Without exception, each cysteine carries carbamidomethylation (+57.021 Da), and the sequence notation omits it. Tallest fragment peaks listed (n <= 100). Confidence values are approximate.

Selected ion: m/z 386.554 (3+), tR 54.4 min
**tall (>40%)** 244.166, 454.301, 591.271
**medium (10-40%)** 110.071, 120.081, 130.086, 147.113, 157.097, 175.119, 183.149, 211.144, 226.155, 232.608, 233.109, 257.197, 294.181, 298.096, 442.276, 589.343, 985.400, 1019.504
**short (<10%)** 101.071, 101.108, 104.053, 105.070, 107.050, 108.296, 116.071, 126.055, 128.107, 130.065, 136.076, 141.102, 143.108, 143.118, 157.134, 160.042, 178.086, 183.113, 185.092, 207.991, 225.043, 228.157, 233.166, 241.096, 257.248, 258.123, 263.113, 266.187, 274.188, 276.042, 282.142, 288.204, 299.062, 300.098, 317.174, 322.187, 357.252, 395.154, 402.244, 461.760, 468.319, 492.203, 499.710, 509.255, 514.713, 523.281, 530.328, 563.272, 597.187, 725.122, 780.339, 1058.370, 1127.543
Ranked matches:
#1 CHPPVLPLPK | firm
Formula: C54H88N14O12S | Calculated mass: 1156.6427 Da | Bond coverage: 8 of 9 | Protein match: AT13777p (Dmel\CG12861, Q8T465) | Protein positions: 63-72 | Order not shown by the fragments: C1-H2
Annotated peaks: y2 244.166; y4 454.301; b5 591.271; b2 298.096; int(PPV) 294.181; y1 147.113; y2-H2O 226.155; H immonium 110.071; y1-NH3 130.086; int(LP) 211.144; int(LP-CO) 183.149; b3 395.154; y3 357.252; b4 492.203; a5 563.272; K immonium 101.108

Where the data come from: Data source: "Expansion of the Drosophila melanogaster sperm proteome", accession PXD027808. organism=Drosophila melanogaster. Sample details: strain: w1118; material: sperm from seminal vesicles; time: 7 days old; medium: cornmeal medium. Protease for the digest: trypsin. The spectra were recorded on Q Exactive.